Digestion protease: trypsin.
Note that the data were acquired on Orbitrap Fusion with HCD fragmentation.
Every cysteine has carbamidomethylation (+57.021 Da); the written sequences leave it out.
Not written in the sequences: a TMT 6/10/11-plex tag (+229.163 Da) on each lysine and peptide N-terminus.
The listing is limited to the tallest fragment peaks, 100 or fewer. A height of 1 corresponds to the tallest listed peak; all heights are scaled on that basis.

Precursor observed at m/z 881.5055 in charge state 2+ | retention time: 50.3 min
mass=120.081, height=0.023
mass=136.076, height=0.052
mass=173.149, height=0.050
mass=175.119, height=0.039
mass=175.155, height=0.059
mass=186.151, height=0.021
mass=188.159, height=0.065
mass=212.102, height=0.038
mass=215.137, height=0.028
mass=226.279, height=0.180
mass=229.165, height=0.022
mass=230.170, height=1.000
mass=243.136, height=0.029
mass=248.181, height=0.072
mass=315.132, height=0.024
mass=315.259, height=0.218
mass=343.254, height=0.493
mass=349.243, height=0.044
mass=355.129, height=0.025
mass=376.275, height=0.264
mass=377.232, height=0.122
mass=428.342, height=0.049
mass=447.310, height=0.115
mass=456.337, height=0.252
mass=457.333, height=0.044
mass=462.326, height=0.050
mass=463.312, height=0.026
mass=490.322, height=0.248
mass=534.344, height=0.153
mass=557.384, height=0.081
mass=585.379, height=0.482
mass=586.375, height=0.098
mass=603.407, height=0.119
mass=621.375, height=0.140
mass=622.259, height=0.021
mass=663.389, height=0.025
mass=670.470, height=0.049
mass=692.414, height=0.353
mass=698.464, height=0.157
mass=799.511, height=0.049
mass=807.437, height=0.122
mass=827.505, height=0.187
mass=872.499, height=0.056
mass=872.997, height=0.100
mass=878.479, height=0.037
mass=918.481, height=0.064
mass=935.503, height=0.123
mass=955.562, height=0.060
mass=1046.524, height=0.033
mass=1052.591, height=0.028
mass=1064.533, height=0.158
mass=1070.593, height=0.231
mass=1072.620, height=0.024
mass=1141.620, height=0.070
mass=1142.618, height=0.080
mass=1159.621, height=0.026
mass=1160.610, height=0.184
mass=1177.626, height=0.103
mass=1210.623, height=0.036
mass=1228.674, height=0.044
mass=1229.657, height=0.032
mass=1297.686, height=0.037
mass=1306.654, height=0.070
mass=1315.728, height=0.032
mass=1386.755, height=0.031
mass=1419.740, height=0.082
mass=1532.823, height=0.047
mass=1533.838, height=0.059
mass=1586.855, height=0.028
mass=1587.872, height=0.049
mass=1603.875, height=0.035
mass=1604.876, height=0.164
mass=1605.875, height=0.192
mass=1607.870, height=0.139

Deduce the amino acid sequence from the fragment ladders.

The uncharged mass of the precursor at m/z 881.5055 (2+) is 1760.996 Da.

y-ion series, C-terminus onward, starting at 19.018 (water plus a proton):
y1 376.275: +357.257 = K(+229.16)
y2 447.310: +71.035 = A
y3 534.344: +87.034 = S
y4 621.375: +87.031 = S
y5 692.414: +71.039 = A
y6 807.437: +115.023 = D
y7 935.503: +128.066 = Q
y8 1064.533: +129.030 = E
y9 1177.626: +113.093 = L/I
y10 1306.654: +129.028 = E
y11 1419.740: +113.086 = L/I
What remains between the final y ion and the whole peptide (MH+)? 342.26 = L/I with the terminal +229.16

b fragments, read from the N-terminus, starting with one proton (1.007):
b1 343.254: +342.247 = L/I with the terminal +229.16
b2 456.337: +113.083 = L/I
b3 585.379: +129.042 = E
b4 698.464: +113.085 = L/I
b5 827.505: +129.041 = E
b6 955.562: +128.057 = Q
b7 1070.593: +115.031 = D
b8 1141.620: +71.027 = A

Matched to LLELEQDASSAK, 1760.993 Da calc. The mass differences alone cannot distinguish L from I.

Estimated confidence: firm, 99%
Marked peaks: 230.170 is whole tag, 315.132 is int QDA, 315.259 is a1, 343.254 is b1, 376.275 is y1, 428.342 is a2, 447.310 is y2, 456.337 is b2, 534.344 is y3, 557.384 is a3, 585.379 is b3, 621.375 is y4, 670.470 is a4, 692.414 is y5, 698.464 is b4, 799.511 is a5, 807.437 is y6, 827.505 is b5, 872.499 is prec-H2O++, 872.997 is prec-NH3++, 918.481 is y7-NH3, 935.503 is y7, 955.562 is b6, 1046.524 is y8-H2O, 1052.591 is b7-H2O, 1064.533 is y8, 1070.593 is b7, 1141.620 is b8, 1142.618 is b8 13C, 1159.621 is y9-H2O, 1160.610 is y9-NH3, 1177.626 is y9, 1228.674 is b9, 1297.686 is b10-H2O, 1306.654 is y10, 1419.740 is y11